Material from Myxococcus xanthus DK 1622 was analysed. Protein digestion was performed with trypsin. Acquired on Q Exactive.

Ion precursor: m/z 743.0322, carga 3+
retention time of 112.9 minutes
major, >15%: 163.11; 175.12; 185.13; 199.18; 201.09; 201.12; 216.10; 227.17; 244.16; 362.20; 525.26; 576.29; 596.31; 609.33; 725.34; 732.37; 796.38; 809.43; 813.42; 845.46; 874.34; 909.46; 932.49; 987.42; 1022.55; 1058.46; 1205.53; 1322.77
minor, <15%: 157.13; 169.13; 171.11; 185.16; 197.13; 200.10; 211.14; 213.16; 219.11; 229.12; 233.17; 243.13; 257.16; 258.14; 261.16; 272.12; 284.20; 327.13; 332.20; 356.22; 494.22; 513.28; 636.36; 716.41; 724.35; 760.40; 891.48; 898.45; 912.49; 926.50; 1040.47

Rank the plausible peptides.
EDTQGDVELAFLLAEAYSQK
Posterior probability: 0.99

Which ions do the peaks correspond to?
362.20: y3, 525.26: y4, 596.31: y5, 725.34: y6, 796.38: y7, 909.46: y8, 1022.55: y9, 874.34: b8, 987.42: b9, 1058.46: b10, 1205.53: b11, 257.16: y2-H2O, 258.14: y2-NH3, 272.12: int(GDV), 332.20: int(LAF)